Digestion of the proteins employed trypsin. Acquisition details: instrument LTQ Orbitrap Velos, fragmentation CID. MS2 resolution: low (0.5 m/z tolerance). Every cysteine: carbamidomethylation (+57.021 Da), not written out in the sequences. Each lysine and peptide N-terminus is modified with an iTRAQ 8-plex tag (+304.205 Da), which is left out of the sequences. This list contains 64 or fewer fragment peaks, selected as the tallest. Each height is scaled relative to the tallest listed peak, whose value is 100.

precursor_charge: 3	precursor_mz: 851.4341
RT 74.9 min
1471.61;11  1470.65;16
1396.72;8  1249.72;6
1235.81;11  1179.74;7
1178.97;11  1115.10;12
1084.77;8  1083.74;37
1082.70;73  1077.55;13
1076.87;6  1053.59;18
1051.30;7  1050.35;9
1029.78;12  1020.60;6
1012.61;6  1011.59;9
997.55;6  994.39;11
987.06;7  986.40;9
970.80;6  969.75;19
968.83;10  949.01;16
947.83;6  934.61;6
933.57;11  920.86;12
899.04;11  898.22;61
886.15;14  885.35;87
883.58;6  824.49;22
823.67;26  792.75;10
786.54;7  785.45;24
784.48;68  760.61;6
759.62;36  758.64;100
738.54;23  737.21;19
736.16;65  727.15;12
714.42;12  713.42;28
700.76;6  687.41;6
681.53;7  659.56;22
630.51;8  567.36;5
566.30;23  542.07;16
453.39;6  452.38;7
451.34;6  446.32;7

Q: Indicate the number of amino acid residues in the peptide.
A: The peptide has 20 residues.

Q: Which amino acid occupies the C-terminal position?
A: It is arginine (R).

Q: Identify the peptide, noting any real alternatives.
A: ALGIVPNLPCTDNVAFDM[Oxidation]ER [0.90]

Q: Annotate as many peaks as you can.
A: 451.34 (y3), 542.07 (b8²⁺), 566.30 (y4), 567.36 (y4 iso1), 659.56 (b4), 687.41 (y11²⁺), 713.42 (y5), 714.42 (y5 iso1), 727.15 (y12-H2O²⁺), 736.16 (y12²⁺), 758.64 (b5), 759.62 (b5 iso1), 784.48 (y6), 785.45 (y6 iso1), 792.75 (y13²⁺), 883.58 (y7), 885.35 (b14²⁺), 898.22 (y15²⁺), 920.86 (b15²⁺), 947.83 (y16²⁺), 969.75 (b7), 970.80 (b7 iso1), 994.39 (b16²⁺), 997.55 (y8), 1082.70 (b8), 1083.74 (b8 iso1), 1470.65 (y12), 1471.61 (y12 iso1)